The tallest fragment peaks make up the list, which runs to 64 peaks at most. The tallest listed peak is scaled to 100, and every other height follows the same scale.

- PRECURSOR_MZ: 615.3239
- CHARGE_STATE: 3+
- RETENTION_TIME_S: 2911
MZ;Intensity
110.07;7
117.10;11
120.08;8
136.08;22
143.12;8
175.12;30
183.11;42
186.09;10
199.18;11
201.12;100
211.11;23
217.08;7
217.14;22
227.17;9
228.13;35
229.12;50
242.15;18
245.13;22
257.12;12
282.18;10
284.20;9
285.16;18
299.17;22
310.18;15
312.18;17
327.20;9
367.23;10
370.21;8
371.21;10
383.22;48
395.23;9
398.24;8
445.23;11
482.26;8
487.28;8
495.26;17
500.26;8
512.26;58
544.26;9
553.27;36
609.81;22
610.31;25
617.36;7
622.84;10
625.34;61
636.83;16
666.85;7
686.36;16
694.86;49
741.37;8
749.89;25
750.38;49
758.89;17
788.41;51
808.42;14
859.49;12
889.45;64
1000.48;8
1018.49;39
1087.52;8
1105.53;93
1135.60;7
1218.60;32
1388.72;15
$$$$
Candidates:
#1 Q[+0.9840]VVQGLLSETYLEAHR, probability 98%
Modified residues: deamidation on Q1
Chemical formula: C81H130N22O27
Precursor mass error: +1.2 ppm
Explained intensity: 80%
Backbone bonds with an ion: 13 of 15
Protein: DNA replication licensing factor MCM7 (MCM7, P33993)
Species: Homo sapiens
Residues the ladder does not order: Q1-V2, G5-L6
What each peak is: 175.12 y1, 312.18 y2, 383.22 y3, 512.26 y4, 625.34 y5, 788.41 y6, 889.45 y7, 445.23 y7++, 1018.49 y8, 1105.53 y9, 553.27 y9++, 1218.60 y10, 609.81 y10++, 1388.72 y12, 694.86 y12++, 758.89 y13++, 808.42 y14++, 229.12 b2, 1000.48 y8-H2O, 1087.52 y9-H2O, 544.26 y9-H2O++, 749.89 y13-H2O++, 750.38 y13-NH3++, 211.11 b2-H2O, 310.18 b3-H2O, 495.26 b5-H2O, 201.12 a2, 186.09 internal QG, 199.18 internal LL-CO, 217.08 internal SE, 227.17 internal LL, 228.13 internal VQ, 284.20 internal GLL, 285.16 internal VQG, 299.17 internal QGL, 327.20 internal VVQ, 398.24 internal VQGL, 110.07 immonium H, 136.08 immonium Y, 610.31 y10++ 13C

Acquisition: Sample: Homo sapiens. The proteins were cleaved with trypsin. Note that fragmentation was by HCD.